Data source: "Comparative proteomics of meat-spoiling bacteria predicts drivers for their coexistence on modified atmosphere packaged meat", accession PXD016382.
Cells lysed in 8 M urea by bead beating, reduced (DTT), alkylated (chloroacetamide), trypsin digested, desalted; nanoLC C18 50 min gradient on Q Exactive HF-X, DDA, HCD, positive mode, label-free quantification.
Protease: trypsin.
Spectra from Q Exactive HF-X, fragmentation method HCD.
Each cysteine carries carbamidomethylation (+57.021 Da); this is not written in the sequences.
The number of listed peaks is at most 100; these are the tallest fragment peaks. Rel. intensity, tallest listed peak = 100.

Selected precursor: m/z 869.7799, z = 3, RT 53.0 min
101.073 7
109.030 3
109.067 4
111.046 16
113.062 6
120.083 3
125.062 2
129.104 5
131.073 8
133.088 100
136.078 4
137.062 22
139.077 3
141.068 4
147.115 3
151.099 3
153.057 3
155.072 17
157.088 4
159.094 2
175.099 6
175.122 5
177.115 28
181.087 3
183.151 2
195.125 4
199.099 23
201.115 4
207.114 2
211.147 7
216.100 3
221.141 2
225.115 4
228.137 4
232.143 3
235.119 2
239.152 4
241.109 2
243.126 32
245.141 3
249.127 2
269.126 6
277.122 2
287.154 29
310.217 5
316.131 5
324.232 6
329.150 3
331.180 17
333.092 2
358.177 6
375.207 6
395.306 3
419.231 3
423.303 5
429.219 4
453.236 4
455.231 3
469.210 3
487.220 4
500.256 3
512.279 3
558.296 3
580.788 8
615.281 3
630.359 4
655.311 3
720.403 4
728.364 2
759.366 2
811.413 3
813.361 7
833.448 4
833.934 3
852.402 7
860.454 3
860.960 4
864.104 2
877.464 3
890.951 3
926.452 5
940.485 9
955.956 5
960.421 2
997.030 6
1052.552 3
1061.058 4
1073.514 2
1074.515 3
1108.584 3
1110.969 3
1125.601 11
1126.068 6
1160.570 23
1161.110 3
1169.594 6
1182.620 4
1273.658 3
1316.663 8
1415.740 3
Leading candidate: GTQAEQIVDTYKIPHISTGDMFR (very high)
Modifications: none
Monoisotopic mass: 2606.2799 Da
Error: +14.6 ppm
Intensity explained: 20%
Cleavages seen: 12 of 22
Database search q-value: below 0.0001
Measured neutral mass: 2606.318 Da
Residues whose order the peaks leave open: G1-Q3, D9-K12, P14-H15, S17-D20, M21-F22
Assigned peaks: 1160.57 (y10), 940.49 (y16++), 580.79 (y10++), 1316.66 (b12-H2O), 101.07 (Q immonium), 813.36 (y7), 269.13 (b3-H2O), 358.18 (b4), 997.03 (y17++), 175.12 (y1), 926.45 (y8), 141.07 (b2-H2O), 487.22 (b5), 136.08 (Y immonium), 1061.06 (y18++), 453.24 (y3), 890.95 (y15++), 120.08 (F immonium), 1161.11 (y20++), 1052.55 (y18-NH3++), 469.21 (b5-H2O), 615.28 (b6), 1273.66 (y11), 728.36 (b7), 864.10 (p-NH3+++)
Likely also present: LPLVFGGSQQTVTTYK, charge 2, m/z 869.98; its peaks: 147.12 (y1), 211.15 (b2), 324.23 (b3), 423.30 (b4), 512.28 (y4), 1169.59 (y11), 1415.74 (y13)